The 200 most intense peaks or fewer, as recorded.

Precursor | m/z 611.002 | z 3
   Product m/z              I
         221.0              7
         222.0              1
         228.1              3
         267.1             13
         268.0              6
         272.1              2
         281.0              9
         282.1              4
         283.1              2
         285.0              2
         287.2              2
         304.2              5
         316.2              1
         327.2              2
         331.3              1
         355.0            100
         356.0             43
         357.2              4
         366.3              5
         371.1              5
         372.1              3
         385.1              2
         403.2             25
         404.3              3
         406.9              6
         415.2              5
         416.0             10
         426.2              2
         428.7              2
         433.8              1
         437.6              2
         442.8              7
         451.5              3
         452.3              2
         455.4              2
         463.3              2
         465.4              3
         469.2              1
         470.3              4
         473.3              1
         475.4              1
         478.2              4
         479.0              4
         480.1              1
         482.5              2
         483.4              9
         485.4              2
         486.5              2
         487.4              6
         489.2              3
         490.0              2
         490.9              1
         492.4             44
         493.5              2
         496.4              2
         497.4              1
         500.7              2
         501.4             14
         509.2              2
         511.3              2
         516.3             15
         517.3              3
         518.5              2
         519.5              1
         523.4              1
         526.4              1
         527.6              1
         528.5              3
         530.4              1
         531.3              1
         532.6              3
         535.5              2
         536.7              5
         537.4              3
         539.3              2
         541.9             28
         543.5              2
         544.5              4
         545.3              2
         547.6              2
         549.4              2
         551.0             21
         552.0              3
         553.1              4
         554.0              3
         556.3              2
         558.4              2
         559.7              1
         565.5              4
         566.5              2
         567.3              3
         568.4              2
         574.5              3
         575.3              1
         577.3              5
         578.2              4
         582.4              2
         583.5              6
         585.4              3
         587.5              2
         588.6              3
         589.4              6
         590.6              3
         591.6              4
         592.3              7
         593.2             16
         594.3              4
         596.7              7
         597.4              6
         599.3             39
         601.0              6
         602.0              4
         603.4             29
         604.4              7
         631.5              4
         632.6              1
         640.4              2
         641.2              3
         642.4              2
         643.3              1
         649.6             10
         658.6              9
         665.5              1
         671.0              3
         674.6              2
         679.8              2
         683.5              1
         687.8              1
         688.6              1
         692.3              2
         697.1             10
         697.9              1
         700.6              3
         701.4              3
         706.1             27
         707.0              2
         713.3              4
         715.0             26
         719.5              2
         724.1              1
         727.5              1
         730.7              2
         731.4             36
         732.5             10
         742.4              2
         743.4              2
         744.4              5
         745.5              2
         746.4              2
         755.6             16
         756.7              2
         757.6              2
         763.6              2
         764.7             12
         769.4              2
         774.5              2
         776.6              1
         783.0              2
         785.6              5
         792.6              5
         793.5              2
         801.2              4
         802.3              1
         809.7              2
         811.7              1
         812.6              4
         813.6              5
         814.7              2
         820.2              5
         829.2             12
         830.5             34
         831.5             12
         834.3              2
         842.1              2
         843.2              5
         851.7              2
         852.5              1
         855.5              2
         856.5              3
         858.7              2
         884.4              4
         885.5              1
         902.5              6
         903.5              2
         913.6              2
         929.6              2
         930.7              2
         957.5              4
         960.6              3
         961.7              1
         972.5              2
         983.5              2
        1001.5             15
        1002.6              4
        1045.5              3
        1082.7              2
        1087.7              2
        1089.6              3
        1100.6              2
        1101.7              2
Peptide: KN[Deamidated]GATGTIGTVVQSLVER
Certainty: highly likely, 90%
Modified residues: deamidation on N2
Molecular formula: C77H135N23O28
Monoisotopic mass: 1829.9847 Da
Bond coverage: 9 of 17
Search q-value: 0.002
Annotated peaks: b11-H2O++ at 492.4, y6 at 731.4, y7 at 830.5, y5 at 603.4, b12-H2O++ at 541.9, b15-H2O++ at 706.1, b15++ at 715.0, y3 at 403.2, b12++ at 551.0, b16-H2O++ at 755.6, y4 at 516.3, b11 at 1001.5, b11++ at 501.4, b16++ at 764.7, y7 M+1 at 831.5, b17++ at 829.2, y6 M+1 at 732.5, y7++ at 416.0, b14-H2O++ at 649.6, b14++ at 658.6, y5 M+1 at 604.4, b10 at 902.5, y2 at 304.2, b8 at 744.4, b11 M+1 at 1002.6, y4 M+1 at 517.3, y3 M+1 at 404.3, y5-H2O at 585.4, b12 at 1100.6, y10 at 1087.7, b8 M+1 at 745.5, b12 M+1 at 1101.7, b10 M+1 at 903.5

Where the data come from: The sample: run type: fraction series; organism: Methanosaeta and Candidatus Velamenicoccus archaeovorus (enrichment culture); material: cells; medium: methanogenic medium with limonene as carbon source; fraction: gel slice 02. Cleaved with trypsin. For these measurements the instrument was LTQ Orbitrap Velos and fragmentation was done by CID. Expect fragment mass errors of up to 0.5 m/z.